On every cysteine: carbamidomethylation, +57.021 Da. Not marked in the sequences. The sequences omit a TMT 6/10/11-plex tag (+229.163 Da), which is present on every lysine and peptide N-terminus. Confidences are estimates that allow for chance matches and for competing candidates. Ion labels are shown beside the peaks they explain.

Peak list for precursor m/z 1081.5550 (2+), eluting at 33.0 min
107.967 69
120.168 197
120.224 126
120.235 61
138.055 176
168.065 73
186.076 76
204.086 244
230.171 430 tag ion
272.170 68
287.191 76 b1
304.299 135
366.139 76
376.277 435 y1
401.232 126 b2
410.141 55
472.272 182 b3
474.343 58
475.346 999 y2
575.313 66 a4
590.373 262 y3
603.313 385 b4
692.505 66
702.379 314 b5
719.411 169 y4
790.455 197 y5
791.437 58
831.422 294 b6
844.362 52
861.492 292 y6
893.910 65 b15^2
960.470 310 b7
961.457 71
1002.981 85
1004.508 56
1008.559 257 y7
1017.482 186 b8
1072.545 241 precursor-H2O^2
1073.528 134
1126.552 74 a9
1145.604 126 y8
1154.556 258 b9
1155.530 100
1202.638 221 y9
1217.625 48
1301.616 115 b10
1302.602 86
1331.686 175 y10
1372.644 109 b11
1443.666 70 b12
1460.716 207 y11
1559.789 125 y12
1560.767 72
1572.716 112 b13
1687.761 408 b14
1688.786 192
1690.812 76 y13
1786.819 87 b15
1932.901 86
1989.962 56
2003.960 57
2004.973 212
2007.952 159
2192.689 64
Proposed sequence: GNAMVEEGHFAAEDVK (near certain)
Modified residues: only the fixed ones
Precursor error: +3.5 ppm
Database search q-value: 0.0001
Order taken from the database: none

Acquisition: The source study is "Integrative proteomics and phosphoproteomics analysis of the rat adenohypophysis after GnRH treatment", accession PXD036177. Sampled organism(s): Rattus norvegicus. Conditions of this sample: material: adenohypophysis; multiplexed conditions: negative control and GnRH (gonadorelin) treated. The protease here was trypsin. Acquisition: HCD on Q Exactive HF.